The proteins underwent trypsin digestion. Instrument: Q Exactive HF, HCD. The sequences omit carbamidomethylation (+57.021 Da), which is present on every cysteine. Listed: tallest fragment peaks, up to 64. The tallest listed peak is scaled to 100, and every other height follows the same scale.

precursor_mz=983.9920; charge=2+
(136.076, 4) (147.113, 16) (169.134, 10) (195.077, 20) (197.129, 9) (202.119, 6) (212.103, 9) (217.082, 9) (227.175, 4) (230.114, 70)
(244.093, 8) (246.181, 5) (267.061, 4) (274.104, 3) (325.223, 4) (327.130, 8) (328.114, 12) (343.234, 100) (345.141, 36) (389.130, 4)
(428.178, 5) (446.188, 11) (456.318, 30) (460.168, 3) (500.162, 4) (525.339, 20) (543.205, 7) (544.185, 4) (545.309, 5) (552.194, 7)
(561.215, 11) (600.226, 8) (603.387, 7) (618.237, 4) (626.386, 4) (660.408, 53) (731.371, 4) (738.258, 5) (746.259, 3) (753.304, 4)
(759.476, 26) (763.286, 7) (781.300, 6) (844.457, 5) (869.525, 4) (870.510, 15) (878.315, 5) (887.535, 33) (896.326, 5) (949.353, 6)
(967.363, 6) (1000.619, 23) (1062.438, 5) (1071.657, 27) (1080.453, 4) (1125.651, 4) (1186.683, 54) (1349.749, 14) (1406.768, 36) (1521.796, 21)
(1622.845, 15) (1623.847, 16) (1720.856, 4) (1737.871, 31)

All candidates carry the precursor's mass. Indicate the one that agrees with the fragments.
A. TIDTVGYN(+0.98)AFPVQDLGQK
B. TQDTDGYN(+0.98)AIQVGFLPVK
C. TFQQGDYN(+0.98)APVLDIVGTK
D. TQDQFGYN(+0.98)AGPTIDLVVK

Select B (TQDTDGYN(+0.98)AIQVGFLPVK). Totals of matched b and y ions: 1 for A, 25 for B, 1 for C and 6 for D.

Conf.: near certain
Peak annotations: y_1 = 147.113 | y_2 = 246.181 | y_3 = 343.234 | y_4 = 456.318 | y_5 = 603.387 | y_6 = 660.408 | y_7 = 759.476 | y_8 = 887.535 | y_9 = 1000.619 | y_10 = 1071.657 | y_11 = 1186.683 | y_12 = 1349.749 | y_13 = 1406.768 | y_14 = 1521.796 | y_15 = 1622.845 | y_16 = 1737.871 | b_2 = 230.114 | b_3 = 345.141 | b_4 = 446.188 | b_5 = 561.215 | b_6 = 618.237 | b_7 = 781.300 | b_8 = 896.326 | b_9 = 967.363 | b_10 = 1080.453 | y_3-H2O = 325.223 | y_8-NH3 = 870.510 | y_16-NH3 = 1720.856 | b_2-H2O = 212.103 | b_3-H2O = 327.130 | b_3-NH3 = 328.114 | b_4-H2O = 428.178 | b_5-H2O = 543.205 | b_5-NH3 = 544.185 | b_6-H2O = 600.226 | b_7-H2O = 763.286 | b_8-H2O = 878.315 | b_9-H2O = 949.353 | b_10-H2O = 1062.438 | a_2 = 202.119 | a_7 = 753.304 | int PV-CO = 169.134 | int PV = 197.129 | int DT = 217.082 | int QD = 244.093 | int TDG = 274.104 | int DTDG = 389.130 | int QDTD = 460.168 | imm Y = 136.076 | y_15+i = 1623.847